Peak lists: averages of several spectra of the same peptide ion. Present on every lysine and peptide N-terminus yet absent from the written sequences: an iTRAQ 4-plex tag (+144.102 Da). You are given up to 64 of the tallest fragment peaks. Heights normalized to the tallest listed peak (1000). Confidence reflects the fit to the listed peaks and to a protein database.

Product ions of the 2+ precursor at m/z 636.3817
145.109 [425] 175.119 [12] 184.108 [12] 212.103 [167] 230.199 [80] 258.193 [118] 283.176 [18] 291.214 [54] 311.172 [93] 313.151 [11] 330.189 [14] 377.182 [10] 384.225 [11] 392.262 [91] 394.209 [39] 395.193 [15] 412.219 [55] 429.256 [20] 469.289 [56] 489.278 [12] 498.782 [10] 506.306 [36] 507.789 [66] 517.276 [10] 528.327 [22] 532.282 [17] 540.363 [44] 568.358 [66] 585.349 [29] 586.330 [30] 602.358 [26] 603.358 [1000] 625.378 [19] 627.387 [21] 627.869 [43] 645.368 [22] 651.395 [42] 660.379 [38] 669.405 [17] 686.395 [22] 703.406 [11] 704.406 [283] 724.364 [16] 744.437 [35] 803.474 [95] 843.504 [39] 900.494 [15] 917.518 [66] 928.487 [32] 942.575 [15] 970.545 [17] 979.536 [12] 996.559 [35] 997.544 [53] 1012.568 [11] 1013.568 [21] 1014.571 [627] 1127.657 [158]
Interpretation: LPNVTPNTK, probability 99%
Modifications: only the fixed ones; Chemical formula: C51[13C]6H98N14[15N]2O16; Monoisotopic mass: 1270.7489 Da; Matched intensity: 85%; Order taken from the database: none
Labelled peaks: {"145.109": "cleaved tag", "184.108": "PN-CO internal", "212.103": "PN internal", "230.199": "a1", "258.193": "b1", "291.214": "y1", "311.172": "PNV internal", "313.151": "TPN internal", "392.262": "y2", "412.219": "PNVT internal", "469.289": "b3", "489.278": "y3-NH3", "498.782": "y8-H2O++", "506.306": "y3", "507.789": "y8++", "540.363": "a4", "568.358": "b4", "585.349": "y4-H2O", "586.330": "y4-NH3", "603.358": "y4", "627.869": "p-NH3++", "651.395": "b5-H2O", "669.405": "b5", "686.395": "y5-H2O", "704.406": "y5", "803.474": "y6", "900.494": "y7-NH3", "917.518": "y7", "996.559": "y8-H2O", "997.544": "y8-NH3", "1014.571": "y8"}

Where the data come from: The sample under study is from Plasmodium falciparum. Which fragmentation method? HCD.